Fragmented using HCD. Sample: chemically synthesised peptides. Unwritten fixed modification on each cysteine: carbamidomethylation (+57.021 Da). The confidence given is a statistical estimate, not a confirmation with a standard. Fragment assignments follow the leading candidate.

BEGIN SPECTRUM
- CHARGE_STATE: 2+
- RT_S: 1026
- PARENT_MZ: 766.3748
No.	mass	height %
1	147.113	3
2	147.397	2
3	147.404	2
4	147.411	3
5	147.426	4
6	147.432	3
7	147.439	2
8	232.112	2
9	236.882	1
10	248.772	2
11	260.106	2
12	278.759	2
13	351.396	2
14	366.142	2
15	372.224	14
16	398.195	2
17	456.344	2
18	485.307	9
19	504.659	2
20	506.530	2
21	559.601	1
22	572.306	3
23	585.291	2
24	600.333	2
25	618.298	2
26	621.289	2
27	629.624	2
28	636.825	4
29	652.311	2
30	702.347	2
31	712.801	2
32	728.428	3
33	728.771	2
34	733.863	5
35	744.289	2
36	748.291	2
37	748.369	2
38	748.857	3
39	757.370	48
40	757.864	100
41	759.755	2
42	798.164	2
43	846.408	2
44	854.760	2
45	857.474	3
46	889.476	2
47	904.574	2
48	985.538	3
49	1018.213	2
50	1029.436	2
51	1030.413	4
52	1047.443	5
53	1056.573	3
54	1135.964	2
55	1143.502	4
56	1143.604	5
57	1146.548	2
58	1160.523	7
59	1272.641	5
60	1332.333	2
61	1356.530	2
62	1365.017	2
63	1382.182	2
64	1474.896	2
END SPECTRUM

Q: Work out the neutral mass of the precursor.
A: Mass (neutral) 1530.735 Da, computed as (m/z − 1.00728) × 2.

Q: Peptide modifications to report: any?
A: Negative.

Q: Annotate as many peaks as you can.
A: 147.113 is y1, 372.224 is y3, 485.307 is y4, 600.333 is y5, 728.428 is y6, 857.474 is y7, 985.538 is y8, 1056.573 is y9, 1143.604 is y10, 572.306 is y10²⁺, 1272.641 is y11, 636.825 is y11²⁺, 702.347 is y12²⁺, 260.106 is b2, 1047.443 is b9, 1160.523 is b10, 1029.436 is b9-H2O, 1030.413 is b9-NH3, 1143.502 is b10-NH3, 232.112 is a2, 757.370 is p-H2O²⁺, 757.864 is p-NH3²⁺

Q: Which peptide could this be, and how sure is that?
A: {"QMESAQEKDLPQK": "99%"}

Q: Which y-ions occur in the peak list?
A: y1, y3, y4, y5, y6, y7, y8, y9, y10, y11 and y12.

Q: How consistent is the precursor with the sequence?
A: The expected m/z is 766.3747, making the error +0.2 ppm.